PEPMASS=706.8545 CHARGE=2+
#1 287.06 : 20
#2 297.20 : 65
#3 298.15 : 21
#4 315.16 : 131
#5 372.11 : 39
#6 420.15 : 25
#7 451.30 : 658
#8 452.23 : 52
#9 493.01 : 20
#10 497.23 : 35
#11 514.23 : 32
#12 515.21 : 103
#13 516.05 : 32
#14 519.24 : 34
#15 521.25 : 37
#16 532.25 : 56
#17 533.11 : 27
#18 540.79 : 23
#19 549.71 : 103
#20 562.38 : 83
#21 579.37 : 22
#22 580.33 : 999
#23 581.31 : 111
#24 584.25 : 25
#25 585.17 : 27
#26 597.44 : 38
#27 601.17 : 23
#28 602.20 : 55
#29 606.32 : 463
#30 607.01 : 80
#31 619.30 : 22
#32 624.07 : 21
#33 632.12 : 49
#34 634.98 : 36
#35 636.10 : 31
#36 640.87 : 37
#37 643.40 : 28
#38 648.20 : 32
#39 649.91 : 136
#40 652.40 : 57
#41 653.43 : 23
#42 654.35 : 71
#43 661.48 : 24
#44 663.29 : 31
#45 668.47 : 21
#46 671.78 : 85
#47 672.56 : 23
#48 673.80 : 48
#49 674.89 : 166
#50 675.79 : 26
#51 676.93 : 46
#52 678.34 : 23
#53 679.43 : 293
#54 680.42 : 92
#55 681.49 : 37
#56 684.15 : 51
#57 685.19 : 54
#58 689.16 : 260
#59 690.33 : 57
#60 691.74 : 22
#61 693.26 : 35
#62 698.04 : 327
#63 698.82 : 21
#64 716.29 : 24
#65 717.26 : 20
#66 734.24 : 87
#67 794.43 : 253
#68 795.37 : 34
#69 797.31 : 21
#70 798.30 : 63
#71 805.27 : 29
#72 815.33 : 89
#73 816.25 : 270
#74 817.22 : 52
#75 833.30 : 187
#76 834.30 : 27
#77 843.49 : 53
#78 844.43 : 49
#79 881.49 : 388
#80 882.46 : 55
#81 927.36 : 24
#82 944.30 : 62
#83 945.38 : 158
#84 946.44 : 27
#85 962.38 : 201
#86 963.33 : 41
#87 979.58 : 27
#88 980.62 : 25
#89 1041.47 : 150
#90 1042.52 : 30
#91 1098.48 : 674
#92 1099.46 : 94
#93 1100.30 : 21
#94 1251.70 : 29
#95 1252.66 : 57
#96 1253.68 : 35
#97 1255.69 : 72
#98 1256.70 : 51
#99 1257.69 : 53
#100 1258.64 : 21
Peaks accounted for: [(451.30, "y(1)"), (580.33, "y(2)"), (679.43, "y(3)"), (794.43, "y(4)"), (881.49, "y(5)"), (1041.47, "y(6)"), (1098.48, "y(7)"), (549.71, "y(7)(2+)"), (606.32, "y(8)(2+)"), (649.91, "y(9)(2+)"), (315.16, "b(3)"), (372.11, "b(4)"), (532.25, "b(5)"), (619.30, "b(6)"), (734.24, "b(7)"), (833.30, "b(8)"), (962.38, "b(9)"), (562.38, "y(2)-H2O"), (661.48, "y(3)-H2O"), (297.20, "b(3)-H2O"), (514.23, "b(5)-H2O"), (515.21, "b(5)-NH3"), (601.17, "b(6)-H2O"), (602.20, "b(6)-NH3"), (716.29, "b(7)-H2O"), (815.33, "b(8)-H2O"), (816.25, "b(8)-NH3"), (944.30, "b(9)-H2O"), (945.38, "b(9)-NH3"), (287.06, "a(3)"), (698.04, "precursor-H2O(2+)"), (452.23, "y(1)+i"), (516.05, "b(5)-NH3+i"), (533.11, "b(5)+i"), (581.31, "y(2)+i"), (680.42, "y(3)+i"), (795.37, "y(4)+i"), (817.22, "b(8)-NH3+i"), (834.30, "b(8)+i"), (882.46, "y(5)+i"), (946.44, "b(9)-NH3+i"), (963.33, "b(9)+i"), (1042.52, "y(6)+i"), (1099.46, "y(7)+i")]
Shortlist:
- NSIGC[+57.0215]SDVEK[+304.2071]: 0.99
Mods: carbamidomethylation on C5 and a TMTpro tag on K10
Precursor mass error: +0.5 ppm
Intensity explained: 74%
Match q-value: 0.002
Taxon: Homo sapiens
Neutral mass: 1411.694 Da
Stretches of unproven order: none

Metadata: Taxon: Homo sapiens. The sample: strain: HEK293; material: streptavidin pulldown of cell lysate; extract: biotinylated proteins (BASU proximity labelling, streptavidin enrichment); mixed conditions: ZIKV sfRNA-BoxB or control RNA motif, Zika virus or mock infection. The protease here was trypsin. Spectra from Q Exactive HF, fragmentation method CID. The fragment scans are low resolution (about ±0.5 m/z).